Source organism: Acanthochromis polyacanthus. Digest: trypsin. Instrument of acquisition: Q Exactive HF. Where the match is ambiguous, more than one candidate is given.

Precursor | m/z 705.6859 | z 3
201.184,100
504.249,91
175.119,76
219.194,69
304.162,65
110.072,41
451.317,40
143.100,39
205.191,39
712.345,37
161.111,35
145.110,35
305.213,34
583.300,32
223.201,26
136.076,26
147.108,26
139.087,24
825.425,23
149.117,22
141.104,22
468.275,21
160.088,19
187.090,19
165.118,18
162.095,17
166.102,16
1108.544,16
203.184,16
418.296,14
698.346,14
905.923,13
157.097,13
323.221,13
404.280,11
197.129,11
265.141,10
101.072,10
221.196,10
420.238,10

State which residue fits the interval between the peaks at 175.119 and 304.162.
The observed gap, 129.043, agrees with the residue mass of glutamate (E), 129.043.

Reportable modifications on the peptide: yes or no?
Yes: an iTRAQ 8-plex tag on the N-terminus.

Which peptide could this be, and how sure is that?
(+304.21)-YDEIPADFRAEAEER - 0.90

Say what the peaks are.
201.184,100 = unassigned
504.249,91 = y4
175.119,76 = y1
219.194,69 = unassigned
304.162,65 = y2
110.072,41 = unassigned
451.317,40 = unassigned
143.100,39 = unassigned
205.191,39 = unassigned
712.345,37 = b3
161.111,35 = unassigned
145.110,35 = unassigned
305.213,34 = cleaved tag
583.300,32 = b2
223.201,26 = unassigned
136.076,26 = Imm-Y
147.108,26 = unassigned
139.087,24 = unassigned
825.425,23 = b4
149.117,22 = unassigned
141.104,22 = unassigned
468.275,21 = b1
160.088,19 = unassigned
187.090,19 = unassigned
165.118,18 = unassigned
162.095,17 = unassigned
166.102,16 = unassigned
1108.544,16 = b7
203.184,16 = unassigned
418.296,14 = unassigned
698.346,14 = unassigned
905.923,13 = unassigned
157.097,13 = unassigned
323.221,13 = unassigned
404.280,11 = unassigned
197.129,11 = unassigned
265.141,10 = unassigned
101.072,10 = unassigned
221.196,10 = unassigned
420.238,10 = unassigned